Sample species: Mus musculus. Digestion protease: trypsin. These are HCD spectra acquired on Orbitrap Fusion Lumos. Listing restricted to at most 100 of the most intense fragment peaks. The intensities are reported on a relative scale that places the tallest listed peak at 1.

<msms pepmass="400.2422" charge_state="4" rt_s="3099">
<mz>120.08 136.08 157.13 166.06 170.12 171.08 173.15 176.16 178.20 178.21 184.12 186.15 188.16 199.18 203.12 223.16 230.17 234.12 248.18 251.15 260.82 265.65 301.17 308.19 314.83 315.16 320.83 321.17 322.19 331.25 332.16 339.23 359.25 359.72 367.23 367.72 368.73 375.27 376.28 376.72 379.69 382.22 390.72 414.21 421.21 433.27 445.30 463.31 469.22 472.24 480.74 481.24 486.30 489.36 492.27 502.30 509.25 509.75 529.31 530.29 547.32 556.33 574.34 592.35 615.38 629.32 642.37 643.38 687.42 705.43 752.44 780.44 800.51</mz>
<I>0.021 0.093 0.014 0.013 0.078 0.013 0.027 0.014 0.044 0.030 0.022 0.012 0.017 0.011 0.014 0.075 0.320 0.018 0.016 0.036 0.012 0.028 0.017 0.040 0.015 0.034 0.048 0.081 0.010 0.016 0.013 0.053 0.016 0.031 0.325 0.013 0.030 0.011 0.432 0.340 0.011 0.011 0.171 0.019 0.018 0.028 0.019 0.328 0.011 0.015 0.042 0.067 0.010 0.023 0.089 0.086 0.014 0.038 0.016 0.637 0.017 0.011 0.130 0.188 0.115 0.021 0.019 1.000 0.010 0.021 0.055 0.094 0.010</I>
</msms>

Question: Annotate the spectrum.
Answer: 376.28 [y1] | 463.31 [y2] | 592.35 [y3] | 705.43 [y4] | 367.23 [b1] | 184.12 [b1++] | 530.29 [b2] | 265.65 [b2++] | 643.38 [b3] | 322.19 [b3++] | 780.44 [b4] | 390.72 [b4++] | 260.82 [b4+++] | 359.25 [y1-NH3] | 445.30 [y2-H2O] | 223.16 [y2-H2O++] | 574.34 [y3-H2O] | 687.42 [y4-H2O] | 800.51 [y5-H2O] | 339.23 [a1] | 502.30 [a2] | 615.38 [a3] | 752.44 [a4] | 251.15 [int. LH] | 414.21 [int. YLH] | 136.08 [immonium Y] | 230.17 [tag ion]

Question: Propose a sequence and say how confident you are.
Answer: [TMT6plex]-HYLHIIESK[TMT6plex]
Chance of being right: 0.99

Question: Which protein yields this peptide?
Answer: Phenylalanine--tRNA ligase beta subunit (Farsb, Q9WUA2), residues 209 to 217.

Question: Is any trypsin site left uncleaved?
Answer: No missed sites.

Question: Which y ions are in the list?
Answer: y1, y2, y3 and y4.